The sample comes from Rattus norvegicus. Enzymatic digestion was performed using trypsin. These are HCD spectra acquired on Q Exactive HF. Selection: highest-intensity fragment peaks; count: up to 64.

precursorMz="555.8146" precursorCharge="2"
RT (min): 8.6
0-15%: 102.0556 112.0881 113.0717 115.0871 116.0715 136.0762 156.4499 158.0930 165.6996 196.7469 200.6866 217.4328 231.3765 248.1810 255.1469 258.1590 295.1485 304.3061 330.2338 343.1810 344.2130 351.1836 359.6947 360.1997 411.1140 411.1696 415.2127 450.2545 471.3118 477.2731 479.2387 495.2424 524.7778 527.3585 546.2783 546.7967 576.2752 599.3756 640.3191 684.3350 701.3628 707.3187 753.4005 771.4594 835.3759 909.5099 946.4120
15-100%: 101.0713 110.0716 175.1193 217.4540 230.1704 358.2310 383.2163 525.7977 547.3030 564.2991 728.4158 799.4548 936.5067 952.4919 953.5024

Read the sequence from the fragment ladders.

With a charge of 2+, the precursor at m/z 555.8146 amounts to 1109.615 Da as a neutral molecule.

y ions in order from the C-terminus, measured from water plus a proton (19.018):
y1 175.1193: +156.1015 = R
y3 383.2163: +208.0970 = perhaps A + H (order unknown)
y5 640.3191: +257.1028 = perhaps A + W, or C(+57.02) + P, or E + Q (order unknown)
y6 753.4005: +113.0814 = L/I
From the last y ion up to MH+: 357.22 = Q with the terminal +229.16

We read the b series from the N-terminus, starting from a proton (1.007):
b1 358.2310: +357.2237 = Q with the terminal +229.16
b2 471.3118: +113.0808 = L/I
b3 599.3756: +128.0638 = Q
b4 728.4158: +129.0402 = E
b5 799.4548: +71.0390 = A
b6 936.5067: +137.0519 = H
What is left from the last b ion to MH+ less water: 156.10 = R

Matched peptide: (tmt)-QLQEAHR. Calculated mass: 1109.614 Da. The steps do not tell L from I, so the letters chosen there are not shown by the ladders.

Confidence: 99%
Matched peaks:
ion	m/z
y1	175.1193
imm(H)	110.0716
cleaved tag	230.1704
precursor-NH3^2	547.3030
b5	799.4548
b4	728.4158
y3	383.2163
b1	358.2310
imm(Q)	101.0713
b6	936.5067
y6	753.4005
y1-NH3	158.0930
b3	599.3756
imm(R-NH3)	112.0881
y5	640.3191
b2	471.3118
a5	771.4594
a1	330.2338
y2-NH3	295.1485
imm(E)	102.0556